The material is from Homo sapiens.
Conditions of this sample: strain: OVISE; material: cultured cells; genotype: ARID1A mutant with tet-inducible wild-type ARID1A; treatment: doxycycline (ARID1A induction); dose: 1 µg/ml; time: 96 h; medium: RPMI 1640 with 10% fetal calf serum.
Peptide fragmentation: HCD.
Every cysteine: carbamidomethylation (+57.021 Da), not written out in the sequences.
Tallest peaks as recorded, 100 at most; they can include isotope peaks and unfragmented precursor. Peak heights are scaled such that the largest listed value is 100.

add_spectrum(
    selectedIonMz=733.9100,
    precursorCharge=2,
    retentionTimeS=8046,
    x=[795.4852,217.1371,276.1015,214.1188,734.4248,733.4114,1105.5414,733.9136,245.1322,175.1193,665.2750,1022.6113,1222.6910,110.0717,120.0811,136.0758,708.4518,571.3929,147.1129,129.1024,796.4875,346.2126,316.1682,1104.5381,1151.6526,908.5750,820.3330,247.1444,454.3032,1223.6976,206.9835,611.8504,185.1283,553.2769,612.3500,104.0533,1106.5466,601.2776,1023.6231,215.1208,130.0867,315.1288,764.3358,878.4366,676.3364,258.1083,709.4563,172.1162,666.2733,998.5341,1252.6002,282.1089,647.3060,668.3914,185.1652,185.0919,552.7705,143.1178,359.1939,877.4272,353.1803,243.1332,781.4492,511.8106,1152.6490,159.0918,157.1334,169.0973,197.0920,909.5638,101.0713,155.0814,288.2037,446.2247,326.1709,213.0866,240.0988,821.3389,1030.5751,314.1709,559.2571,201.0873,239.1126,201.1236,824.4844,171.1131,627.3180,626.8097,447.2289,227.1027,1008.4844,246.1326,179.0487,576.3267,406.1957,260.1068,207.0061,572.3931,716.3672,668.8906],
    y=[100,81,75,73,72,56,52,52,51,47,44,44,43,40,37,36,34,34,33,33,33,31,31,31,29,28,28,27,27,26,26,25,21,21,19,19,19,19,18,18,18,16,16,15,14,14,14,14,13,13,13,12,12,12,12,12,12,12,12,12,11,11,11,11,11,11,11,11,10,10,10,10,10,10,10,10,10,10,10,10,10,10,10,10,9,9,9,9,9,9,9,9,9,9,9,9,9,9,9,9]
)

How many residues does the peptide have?
Its length is 13 residues.

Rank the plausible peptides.
* MLAENISHGLLLR	very strong

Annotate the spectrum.
104.0533  M immonium
110.0717  H immonium
175.1193  y1
217.1371  a2
245.1322  b2
288.2037  y2
314.1709  int. LAE
315.1288  int. AEN
316.1682  b3
346.2126  y6-NH3++
511.8106  y9++
559.2571  b5
571.3929  y5
572.3931  y5 M+1
576.3267  y10++
611.8504  y11++
612.3500  y11++ M+1
668.3914  y12++
668.8906  y12++ M+1
708.4518  y6
709.4563  y6 M+1
733.9136  parent++
795.4852  y7
796.4875  y7 M+1
908.5750  y8
1022.6113  y9
1023.6231  y9 M+1
1151.6526  y10
1152.6490  y10 M+1
1222.6910  y11
1223.6976  y11 M+1

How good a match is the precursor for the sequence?
That is an error of -1.4 ppm, since the calculated m/z is 733.9110.